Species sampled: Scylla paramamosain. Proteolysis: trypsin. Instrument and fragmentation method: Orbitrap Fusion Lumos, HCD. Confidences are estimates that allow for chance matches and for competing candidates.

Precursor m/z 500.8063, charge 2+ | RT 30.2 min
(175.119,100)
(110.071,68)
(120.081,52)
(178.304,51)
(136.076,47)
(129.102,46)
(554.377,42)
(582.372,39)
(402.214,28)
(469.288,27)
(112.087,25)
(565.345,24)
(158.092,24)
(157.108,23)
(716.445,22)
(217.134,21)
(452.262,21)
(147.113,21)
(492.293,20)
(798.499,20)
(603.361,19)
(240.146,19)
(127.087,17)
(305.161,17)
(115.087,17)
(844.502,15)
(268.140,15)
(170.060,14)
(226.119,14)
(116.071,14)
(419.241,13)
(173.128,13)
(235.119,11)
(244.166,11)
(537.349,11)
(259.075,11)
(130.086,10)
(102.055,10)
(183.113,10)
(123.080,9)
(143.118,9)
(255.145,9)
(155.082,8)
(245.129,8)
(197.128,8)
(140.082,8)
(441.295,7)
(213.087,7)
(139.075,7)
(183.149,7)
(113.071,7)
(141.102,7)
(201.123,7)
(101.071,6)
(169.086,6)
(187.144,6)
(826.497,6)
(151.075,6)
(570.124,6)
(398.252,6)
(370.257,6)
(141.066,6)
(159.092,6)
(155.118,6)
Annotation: y1 = 175.119, y3 = 419.241, y5 = 603.361, y6 = 716.445, y7 = 844.502, b3 = 398.252, b4 = 469.288, b5 = 582.372, b7 = 826.497, y1-H2O = 157.108, y1-NH3 = 158.092, y2-NH3 = 305.161, y3-NH3 = 402.214, b2-NH3 = 268.140, b4-NH3 = 452.262, b5-NH3 = 565.345, a3 = 370.257, a4 = 441.295, a5 = 554.377, a7 = 798.499, p-NH3²⁺ = 492.293, Imm-Q = 101.071, Imm-R-NH3 = 112.087, Imm-F = 120.081
Sequences that fit:
1. RQIALPFR (prob. 99%)
PTMs: none
Chemical formula: C46H77N15O10
Calculated monoisotopic mass: 999.5978 Da
Share of listed intensity explained: 50%
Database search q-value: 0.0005
Measured neutral mass: 999.598 Da
Order not shown by the fragments: P6-F7